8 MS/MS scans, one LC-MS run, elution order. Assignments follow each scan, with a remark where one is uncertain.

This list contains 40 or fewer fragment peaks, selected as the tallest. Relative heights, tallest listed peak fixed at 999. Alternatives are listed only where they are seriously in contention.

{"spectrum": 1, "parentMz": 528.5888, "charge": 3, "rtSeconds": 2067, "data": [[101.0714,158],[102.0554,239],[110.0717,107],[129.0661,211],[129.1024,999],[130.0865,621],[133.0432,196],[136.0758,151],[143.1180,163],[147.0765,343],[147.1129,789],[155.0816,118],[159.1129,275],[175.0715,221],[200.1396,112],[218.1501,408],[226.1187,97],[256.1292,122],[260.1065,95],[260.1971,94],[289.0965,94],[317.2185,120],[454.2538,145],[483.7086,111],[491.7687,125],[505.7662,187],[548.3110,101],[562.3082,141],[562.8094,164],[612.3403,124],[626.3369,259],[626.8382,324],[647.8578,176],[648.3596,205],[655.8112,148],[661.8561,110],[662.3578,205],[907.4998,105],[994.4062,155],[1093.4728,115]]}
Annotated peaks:
- y1, 147.1129
- y2, 218.1501
- y3, 317.2185
- y3++, 159.1129
- y8, 907.4998
- y8++, 454.2538
- y11++, 655.8112
- b2, 175.0715
- y1-H2O, 129.1024
- y1-NH3, 130.0865
- y2-H2O, 200.1396
- b3-H2O, 256.1292
- a2, 147.0765
- Q immonium, 101.0714
- C(cam) immonium, 133.0432
- Y immonium, 136.0758
Sequence: SSVC[Carbamidomethyl]QN[Deamidated]GRDYVVAK, probability 90%

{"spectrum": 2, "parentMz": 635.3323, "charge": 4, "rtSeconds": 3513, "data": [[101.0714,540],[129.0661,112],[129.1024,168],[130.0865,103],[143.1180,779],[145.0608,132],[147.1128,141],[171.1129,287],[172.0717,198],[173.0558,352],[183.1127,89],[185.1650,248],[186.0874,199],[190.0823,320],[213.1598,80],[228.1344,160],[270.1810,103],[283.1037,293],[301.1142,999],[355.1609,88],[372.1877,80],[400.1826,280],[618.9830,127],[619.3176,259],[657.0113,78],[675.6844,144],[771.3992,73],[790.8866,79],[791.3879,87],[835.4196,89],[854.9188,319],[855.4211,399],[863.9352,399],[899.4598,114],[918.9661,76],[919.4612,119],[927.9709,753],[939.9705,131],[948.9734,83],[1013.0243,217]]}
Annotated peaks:
- y1, 147.1128
- y13++, 771.3992
- y15++, 863.9352
- y16++, 899.4598
- y17++, 927.9709
- y17+++, 618.9830
- y19++, 1013.0243
- y19+++, 675.6844
- b2, 173.0558
- b3, 301.1142
- b4, 400.1826
- b18++, 939.9705
- y1-H2O, 129.1024
- y1-NH3, 130.0865
- y4-H2O, 372.1877
- y15-NH3++, 855.4211
- y17-H2O++, 918.9661
- y17-NH3++, 919.4612
- b3-H2O, 283.1037
- a2, 145.0608
- int GA, 129.0661
- int IG-CO, 143.1180
- int IG, 171.1129
- int VI-CO, 185.1650
- int GQ, 186.0874
- int VI, 213.1598
- int QV, 228.1344
- int VIG, 270.1810
- Q immonium, 101.0714
- y17+++ isotope, 619.3176
Sequence: DGQVIGIGAGQQSRIHC[Carbamidomethyl]TRLAGDK isolated at M+1, probability 90%

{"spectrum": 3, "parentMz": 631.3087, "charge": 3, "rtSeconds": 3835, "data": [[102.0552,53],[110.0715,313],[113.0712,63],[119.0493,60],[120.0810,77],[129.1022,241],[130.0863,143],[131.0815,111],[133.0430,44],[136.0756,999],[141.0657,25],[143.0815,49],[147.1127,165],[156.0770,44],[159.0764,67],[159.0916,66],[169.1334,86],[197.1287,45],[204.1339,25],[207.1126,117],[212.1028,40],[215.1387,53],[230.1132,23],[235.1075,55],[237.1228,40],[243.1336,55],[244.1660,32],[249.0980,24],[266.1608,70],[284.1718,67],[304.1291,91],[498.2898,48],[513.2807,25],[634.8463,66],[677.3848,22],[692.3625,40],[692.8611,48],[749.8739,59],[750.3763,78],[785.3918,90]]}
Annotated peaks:
- y1, 147.1127
- y2, 284.1718
- y4, 513.2807
- y8++, 498.2898
- y10++, 634.8463
- y11++, 692.3625
- y12++, 749.8739
- y13++, 785.3918
- b2, 159.0764
- y1-H2O, 129.1022
- y1-NH3, 130.0863
- y2-H2O, 266.1608
- b2-H2O, 141.0657
- b3-H2O, 304.1291
- a2, 131.0815
- int YA-CO, 207.1126
- int TQ-H2O, 212.1028
- int TQ, 230.1132
- int YA, 235.1075
- H immonium, 110.0715
- C(cam) immonium, 133.0430
- Y immonium, 136.0756
- y11++ isotope, 692.8611
- y12++ isotope, 750.3763
Sequence: GTYADDC[Carbamidomethyl]LVQRVTQHK isolated at M+1, probability 99%

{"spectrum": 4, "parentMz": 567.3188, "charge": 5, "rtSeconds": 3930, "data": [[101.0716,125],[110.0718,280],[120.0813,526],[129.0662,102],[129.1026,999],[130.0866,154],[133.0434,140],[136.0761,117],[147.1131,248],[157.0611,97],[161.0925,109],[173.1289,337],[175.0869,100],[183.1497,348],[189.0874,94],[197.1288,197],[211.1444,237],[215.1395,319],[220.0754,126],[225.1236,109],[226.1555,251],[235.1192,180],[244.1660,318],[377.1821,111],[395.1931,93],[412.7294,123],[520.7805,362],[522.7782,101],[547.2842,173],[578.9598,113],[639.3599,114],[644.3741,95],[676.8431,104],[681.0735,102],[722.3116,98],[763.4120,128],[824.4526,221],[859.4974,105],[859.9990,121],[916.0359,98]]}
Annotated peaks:
- y1, 147.1131
- y2, 244.1660
- y7, 824.4526
- y7++, 412.7294
- y11++, 639.3599
- y15++, 859.4974
- y16++, 916.0359
- y18+++, 681.0735
- y1-H2O, 129.1026
- y1-NH3, 130.0866
- y2-H2O, 226.1555
- b2-H2O, 225.1236
- a2, 215.1395
- C(cam) immonium, 133.0434
- y15++ isotope, 859.9990
Sequence: ELTSIC[Carbamidomethyl]SPIISKPKPKVEPPKEEPK isolated at M+1, probability 90%

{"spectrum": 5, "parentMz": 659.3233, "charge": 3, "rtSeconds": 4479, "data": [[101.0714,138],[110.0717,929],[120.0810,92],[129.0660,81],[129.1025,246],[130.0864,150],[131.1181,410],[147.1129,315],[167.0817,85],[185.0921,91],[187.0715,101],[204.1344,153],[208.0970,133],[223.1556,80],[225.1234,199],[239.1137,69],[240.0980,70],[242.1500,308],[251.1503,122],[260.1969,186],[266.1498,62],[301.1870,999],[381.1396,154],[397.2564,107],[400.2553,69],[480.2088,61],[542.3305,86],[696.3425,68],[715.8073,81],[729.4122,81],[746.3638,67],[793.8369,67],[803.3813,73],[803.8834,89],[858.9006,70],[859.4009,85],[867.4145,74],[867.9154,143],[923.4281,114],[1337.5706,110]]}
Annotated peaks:
- y1, 147.1129
- y2, 260.1969
- y3, 397.2564
- y11++, 746.3638
- y12++, 803.3813
- y13++, 867.4145
- b2, 242.1500
- y1-H2O, 129.1025
- y1-NH3, 130.0864
- y13-NH3++, 858.9006
- b2-NH3, 225.1234
- Q immonium, 101.0714
- H immonium, 110.0717
- F immonium, 120.0810
- y12++ isotope, 803.8834
- y13-NH3++ isotope, 859.4009
- y13++ isotope, 867.9154
Sequence: IQQNTFTRWC[Carbamidomethyl]NEHLK isolated at M+1, probability 75% / IQQN[Deamidated]TFTRWC[Carbamidomethyl]NEHLK, probability 10% / something unlisted, probability 15%
The 1 Da shift has two readings: isotope or deamidation.

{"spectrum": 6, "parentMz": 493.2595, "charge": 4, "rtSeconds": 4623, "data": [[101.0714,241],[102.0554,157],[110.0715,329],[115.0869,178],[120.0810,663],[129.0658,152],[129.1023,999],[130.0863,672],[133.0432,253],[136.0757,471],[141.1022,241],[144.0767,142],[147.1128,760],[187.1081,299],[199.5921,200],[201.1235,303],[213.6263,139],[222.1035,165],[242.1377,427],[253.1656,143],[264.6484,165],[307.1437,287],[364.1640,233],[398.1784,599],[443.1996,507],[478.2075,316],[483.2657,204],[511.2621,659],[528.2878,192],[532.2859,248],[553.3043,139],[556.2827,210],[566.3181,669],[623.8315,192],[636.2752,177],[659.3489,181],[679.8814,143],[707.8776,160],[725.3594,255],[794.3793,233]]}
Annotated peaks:
- y1, 147.1128
- y2, 307.1437
- y3, 364.1640
- y4, 478.2075
- y6, 636.2752
- y10++, 566.3181
- y11++, 623.8315
- y12++, 659.3489
- y13++, 707.8776
- b4, 443.1996
- b4++, 222.1035
- b5, 556.2827
- y1-H2O, 129.1023
- y1-NH3, 130.0863
- a2, 144.0767
- a5, 528.2878
- C(cam) immonium, 133.0432
Sequence: [Carbamidomethyl]-GGDRIPADLRIISANGC[Carbamidomethyl]K, probability 70% / something unlisted, probability 30%

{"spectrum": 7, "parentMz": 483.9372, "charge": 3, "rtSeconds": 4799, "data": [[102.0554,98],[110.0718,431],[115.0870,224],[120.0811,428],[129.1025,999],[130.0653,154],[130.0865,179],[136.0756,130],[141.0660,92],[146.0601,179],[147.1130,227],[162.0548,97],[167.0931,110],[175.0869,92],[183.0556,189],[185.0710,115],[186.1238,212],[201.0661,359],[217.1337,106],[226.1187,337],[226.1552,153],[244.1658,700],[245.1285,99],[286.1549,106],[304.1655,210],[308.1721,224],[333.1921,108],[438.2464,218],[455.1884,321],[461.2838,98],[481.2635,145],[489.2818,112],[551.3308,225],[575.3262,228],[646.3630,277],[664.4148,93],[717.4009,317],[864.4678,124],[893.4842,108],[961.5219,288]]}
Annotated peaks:
- y1, 147.1130
- y4, 461.2838
- y5, 575.3262
- y6, 646.3630
- y7, 717.4009
- y8, 864.4678
- y9, 961.5219
- y9++, 481.2635
- b4, 489.2818
- b8++, 438.2464
- y1-NH3, 130.0865
- a1, 129.1025
- a2, 186.1238
- int FP-CO, 217.1337
- int FP, 245.1285
- int GKF, 333.1921
- F immonium, 120.0811
Sequence: [Carbamyl]-IGKFPFAANSRAK, probability 85% / something unlisted, probability 15%

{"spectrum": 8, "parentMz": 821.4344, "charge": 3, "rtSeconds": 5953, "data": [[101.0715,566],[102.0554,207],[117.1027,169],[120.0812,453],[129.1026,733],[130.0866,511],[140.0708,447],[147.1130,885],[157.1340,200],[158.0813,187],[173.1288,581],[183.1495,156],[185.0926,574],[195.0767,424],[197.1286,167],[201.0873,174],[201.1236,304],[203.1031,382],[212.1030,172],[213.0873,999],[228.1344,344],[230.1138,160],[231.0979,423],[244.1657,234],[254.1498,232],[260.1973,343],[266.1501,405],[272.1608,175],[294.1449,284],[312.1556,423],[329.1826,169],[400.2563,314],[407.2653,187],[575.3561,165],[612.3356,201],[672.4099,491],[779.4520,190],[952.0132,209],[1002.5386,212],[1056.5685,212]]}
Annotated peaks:
- y1, 147.1130
- y2, 260.1973
- y3, 407.2653
- y5, 575.3561
- y6, 672.4099
- b2, 231.0979
- y1-H2O, 129.1026
- y1-NH3, 130.0866
- y9-H2O, 1056.5685
- b2-H2O, 213.0873
- b3-H2O, 312.1556
- a1, 102.0554
- a2, 203.1031
- int TV-CO, 173.1288
- int TV, 201.1236
- int QT-H2O, 212.1030
- int VQ, 228.1344
- int QT, 230.1138
- int PPA, 266.1501
- int TVQ, 329.1826
- Q immonium, 101.0715
- F immonium, 120.0812
Sequence: ETVQTTEDQILKRDMPPAFIK isolated at M+2, probability 75% / ETVQTTEDQ[Deamidated]ILKRDMPPAFIK isolated at M+1, probability 15%
The 1 Da shift has two readings: isotope or deamidation.

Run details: organism=Mus musculus. Sample details: fraction: SAX fraction pH 11. The protease used was trypsin. For these spectra the fragmentation method was HCD.